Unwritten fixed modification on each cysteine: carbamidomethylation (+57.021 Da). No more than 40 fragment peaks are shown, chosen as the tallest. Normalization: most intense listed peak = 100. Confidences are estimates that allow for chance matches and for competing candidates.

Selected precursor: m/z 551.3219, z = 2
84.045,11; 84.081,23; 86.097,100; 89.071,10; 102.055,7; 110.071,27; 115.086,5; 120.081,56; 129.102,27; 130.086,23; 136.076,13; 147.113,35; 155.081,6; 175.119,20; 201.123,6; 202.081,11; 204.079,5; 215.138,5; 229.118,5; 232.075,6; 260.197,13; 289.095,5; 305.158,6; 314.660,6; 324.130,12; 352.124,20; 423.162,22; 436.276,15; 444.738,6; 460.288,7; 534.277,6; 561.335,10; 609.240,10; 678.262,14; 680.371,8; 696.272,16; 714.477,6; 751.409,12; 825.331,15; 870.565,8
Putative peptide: ACGVIVELIK (prob. 99%)
Mods: only the fixed ones; Chemical formula: C49H88N12O14S; Calculated mass: 1100.6264 Da; Precursor mass error: +2.6 ppm; Organism: Homo sapiens; Residues the ladder does not order: A1-C2, I5-L8
Peak annotations: 84.05 is E-18 immonium, 84.08 is K-17 immonium, 86.10 is L/I immonium, 102.06 is E immonium, 129.10 is y1-18, 130.09 is y1-17, 147.11 is y1, 204.08 is a2, 232.08 is b2, 260.20 is y2, 289.10 is b3, 714.48 is y6, 870.57 is y8

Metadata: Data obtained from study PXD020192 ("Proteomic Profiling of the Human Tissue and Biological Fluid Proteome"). In terms of species, the sample is from Homo sapiens. The sample: material: medulla oblongata; clinical group: normal. The proteins underwent trypsin digestion. Note that the data were acquired on Q Exactive HF with HCD fragmentation.